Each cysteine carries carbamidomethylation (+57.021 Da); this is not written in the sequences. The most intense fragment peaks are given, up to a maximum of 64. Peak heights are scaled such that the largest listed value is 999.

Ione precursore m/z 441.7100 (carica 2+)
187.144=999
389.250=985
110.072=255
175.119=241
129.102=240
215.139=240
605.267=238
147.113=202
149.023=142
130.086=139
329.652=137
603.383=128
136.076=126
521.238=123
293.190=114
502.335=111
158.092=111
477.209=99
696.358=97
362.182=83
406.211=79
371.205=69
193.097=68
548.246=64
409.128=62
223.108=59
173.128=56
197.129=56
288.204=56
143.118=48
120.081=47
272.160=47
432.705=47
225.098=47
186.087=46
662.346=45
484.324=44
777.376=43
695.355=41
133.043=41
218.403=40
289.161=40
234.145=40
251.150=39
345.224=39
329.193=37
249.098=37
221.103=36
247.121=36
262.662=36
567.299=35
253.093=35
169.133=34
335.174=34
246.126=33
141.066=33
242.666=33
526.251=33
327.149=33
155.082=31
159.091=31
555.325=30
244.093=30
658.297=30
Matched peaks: 147.113 is y1+ +K, 335.174 is y3+ +GM, 406.211 is y4+ +A, 521.238 is y5+ +D, 658.297 is y6+ +H, 329.652 is y6++, 362.182 is b3+ +[Gln->pyro-Glu]-QIH, 477.209 is b4+ +D, 548.246 is b5+ +A, 605.267 is b6+ +G, 129.102 is y1-H2O+, 130.086 is y1-NH3+, 197.129 is a2+, 432.705 is prec-H2O++, 244.093 is internal DAG, 110.072 is immonium H
Rank 1: [Gln->pyro-Glu]-QIHDAGMK, very strong
Elemental formula: C37H59N11O12S
Explained intensity: 28%
Cleavages seen: 6 of 7
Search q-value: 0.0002
Residues whose order the peaks leave open: Q1-I2

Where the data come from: Sample origin: Phaffia rhodozyma. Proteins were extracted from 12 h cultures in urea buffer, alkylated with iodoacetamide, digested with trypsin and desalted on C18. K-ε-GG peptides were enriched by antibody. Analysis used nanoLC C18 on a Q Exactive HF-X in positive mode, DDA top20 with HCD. Sample conditions: strain: CBS 6938; material: cells; time: 12 h culture; extract: K-ε-GG ubiquitin remnant peptide enrichment. The proteins were cleaved with trypsin. Spectra were recorded on Q Exactive HF-X using HCD fragmentation.